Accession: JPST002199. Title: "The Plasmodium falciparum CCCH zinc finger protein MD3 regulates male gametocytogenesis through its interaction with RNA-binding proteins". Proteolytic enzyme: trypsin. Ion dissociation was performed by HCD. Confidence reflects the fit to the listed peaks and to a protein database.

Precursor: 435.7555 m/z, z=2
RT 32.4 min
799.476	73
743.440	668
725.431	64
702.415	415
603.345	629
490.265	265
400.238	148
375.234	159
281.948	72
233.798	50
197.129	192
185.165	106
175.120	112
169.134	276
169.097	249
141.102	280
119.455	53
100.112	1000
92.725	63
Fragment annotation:
- a2, 141.102
- b2, 169.097
- internal PV-CO, 169.134
- y1, 175.120
- internal PV, 197.129
- y3, 375.234
- y7^2, 400.238
- y4, 490.265
- y5, 603.345
- y6, 702.415
- y7, 799.476
Candidate sequences:
1. APVIDVTR [almost certain, 99%]
PTMs: none | Explained intensity: 57% | Neutral mass: 869.496 Da | Order not shown by the fragments: V6-T7